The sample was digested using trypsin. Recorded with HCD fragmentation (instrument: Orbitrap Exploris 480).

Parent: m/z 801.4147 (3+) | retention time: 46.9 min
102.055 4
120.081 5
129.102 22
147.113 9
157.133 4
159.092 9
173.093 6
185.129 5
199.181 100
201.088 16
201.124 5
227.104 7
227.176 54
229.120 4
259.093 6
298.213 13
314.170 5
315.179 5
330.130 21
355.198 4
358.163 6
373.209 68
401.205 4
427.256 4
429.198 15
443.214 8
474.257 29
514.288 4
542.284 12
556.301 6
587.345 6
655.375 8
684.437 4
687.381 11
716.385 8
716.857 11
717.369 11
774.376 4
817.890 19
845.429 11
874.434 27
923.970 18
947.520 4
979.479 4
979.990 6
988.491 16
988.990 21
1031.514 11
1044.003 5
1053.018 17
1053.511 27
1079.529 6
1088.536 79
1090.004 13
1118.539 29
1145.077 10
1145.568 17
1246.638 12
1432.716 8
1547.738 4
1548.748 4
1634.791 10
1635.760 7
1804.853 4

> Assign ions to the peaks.
147.113 -> y1 +K; 373.209 -> y3 +PE; 474.257 -> y4 +T; 587.345 -> y5 +I; 716.385 -> y6 +E; 845.429 -> y7 +E; 1031.514 -> y8 +W; 1118.539 -> y9 +S; 1246.638 -> y10 +K; 1432.716 -> y11 +W; 716.857 -> y11++; 1547.738 -> y12 +D; 774.376 -> y12++; 1634.791 -> y13 +S; 817.890 -> y13++; 874.434 -> y14++ +L; 923.970 -> y15++ +V; 988.491 -> y16++ +E; 1053.018 -> y17++ +E; 1088.536 -> y18++ +A; 1145.077 -> y19++ +L; 227.176 -> b2 +LL; 298.213 -> b3 +A; 427.256 -> b4 +E; 556.301 -> b5 +E; 655.375 -> b6 +V; 129.102 -> y1-H2O; 355.198 -> y3-H2O; 229.120 -> y4-NH3++; 979.479 -> y16-H2O++; 1044.003 -> y17-H2O++; 1079.529 -> y18-H2O++; 199.181 -> a2; 157.133 -> internal LA-CO; 173.093 -> internal AE-CO; 185.129 -> internal LA; 201.088 -> internal AE; 201.124 -> internal LS; 227.104 -> internal PE; 259.093 -> internal EE; 314.170 -> internal LAE; 330.130 -> internal AEE; 358.163 -> internal EEV; 429.198 -> internal AEEV; 443.214 -> internal LAEE; 102.055 -> imm(E); 159.092 -> imm(W); 988.990 -> y16++ 13C; 1053.511 -> y17++ 13C; 1548.748 -> y12 13C

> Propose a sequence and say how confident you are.
LLAEEVLSDWKSWEEITPEK, confident, 99%

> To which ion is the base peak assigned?
Peak at m/z 199.181, assigned a2: the first 2 residues (LL), charge 1+, minus CO.

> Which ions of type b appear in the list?
b2, b3, b4, b5 and b6.